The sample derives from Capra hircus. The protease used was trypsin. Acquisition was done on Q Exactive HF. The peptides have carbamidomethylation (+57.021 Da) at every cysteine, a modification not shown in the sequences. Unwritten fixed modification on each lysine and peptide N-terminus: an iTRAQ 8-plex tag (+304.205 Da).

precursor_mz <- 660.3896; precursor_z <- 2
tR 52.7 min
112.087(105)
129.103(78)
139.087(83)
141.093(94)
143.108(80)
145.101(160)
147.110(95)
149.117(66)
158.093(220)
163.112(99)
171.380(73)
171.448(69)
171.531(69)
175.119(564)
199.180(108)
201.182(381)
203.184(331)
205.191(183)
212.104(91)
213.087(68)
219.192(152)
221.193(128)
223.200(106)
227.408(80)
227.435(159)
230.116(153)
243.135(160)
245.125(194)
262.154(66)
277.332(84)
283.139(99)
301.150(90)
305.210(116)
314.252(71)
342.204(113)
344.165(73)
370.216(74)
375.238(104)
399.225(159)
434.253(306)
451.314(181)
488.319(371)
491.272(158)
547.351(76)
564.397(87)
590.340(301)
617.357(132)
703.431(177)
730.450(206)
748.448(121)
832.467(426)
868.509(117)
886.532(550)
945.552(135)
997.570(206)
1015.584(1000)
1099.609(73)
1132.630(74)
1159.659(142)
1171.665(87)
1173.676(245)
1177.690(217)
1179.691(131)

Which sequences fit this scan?
EGVLELLSR [near certain]

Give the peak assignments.
112.087  immonium R-NH3
158.093  y1-NH3
175.119  y1
245.125  y2-NH3
262.154  y2
305.210  cleaved tag
342.204  internal VLE
375.238  y3
399.225  internal GVLE
434.253  b1
488.319  y4
491.272  b2
590.340  b3
617.357  y5
703.431  b4
730.450  y6
832.467  b5
868.509  y8-H2O
886.532  y8
945.552  b6

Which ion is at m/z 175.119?
m/z 175.119 is identified as y1, representing the last residue (R), charge 1+.

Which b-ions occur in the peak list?
b1, b2, b3, b4, b5 and b6.